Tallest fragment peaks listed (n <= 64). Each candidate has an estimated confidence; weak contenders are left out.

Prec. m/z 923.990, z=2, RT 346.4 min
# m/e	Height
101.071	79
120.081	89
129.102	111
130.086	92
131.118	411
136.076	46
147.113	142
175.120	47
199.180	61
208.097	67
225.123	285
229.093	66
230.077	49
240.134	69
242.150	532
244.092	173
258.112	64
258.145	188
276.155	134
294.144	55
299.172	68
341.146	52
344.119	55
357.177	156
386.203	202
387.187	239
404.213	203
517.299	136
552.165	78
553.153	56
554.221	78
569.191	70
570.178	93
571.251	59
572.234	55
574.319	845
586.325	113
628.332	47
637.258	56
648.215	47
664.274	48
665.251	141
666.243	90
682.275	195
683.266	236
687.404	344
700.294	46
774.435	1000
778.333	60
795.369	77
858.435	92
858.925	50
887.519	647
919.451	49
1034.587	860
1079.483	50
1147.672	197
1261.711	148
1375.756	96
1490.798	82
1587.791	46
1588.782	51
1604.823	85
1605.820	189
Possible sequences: {"IQDNNNLFLSLGLQEK selected as M+1": "75%", "IQDN(deam)NNLFLSLGLQEK": "15%"}
Protein: Transmembrane and coiled-coil domain-containing protein 2 (TMCO2, Q7Z6W1); Location: 113-128; Observed mass: 1845.965 Da (M+1 peak)
What each peak is (top candidate): 101.071 imm(Q), 120.081 imm(F), 129.102 y1-H2O, 130.086 y1-NH3, 147.113 y1, 225.123 b2-NH3, 229.093 internal-NN, 230.077 internal-DN, 242.150 b2, 244.092 internal-QD, 258.145 y2-H2O, 276.155 y2, 299.172 internal-GLQ, 344.119 internal-DNN, 357.177 b3, 386.203 y3-H2O, 387.187 y3-NH3, 404.213 y3, 517.299 y4, 574.319 y5, 682.275 b6-NH3, 687.404 y6, 774.435 y7, 795.369 b7-NH3, 858.435 y15-NH3++, 887.519 y8, 1034.587 y9, 1147.672 y10, 1261.711 y11, 1375.756 y12, 1587.791 y14-NH3, 1588.782 y14-NH3 13C, 1604.823 y14, 1605.820 y14 13C

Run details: The specimen is from Homo sapiens. Sample details: material: ejaculated spermatozoa. Enzyme used for proteolysis: trypsin. Method used for fragmentation: HCD.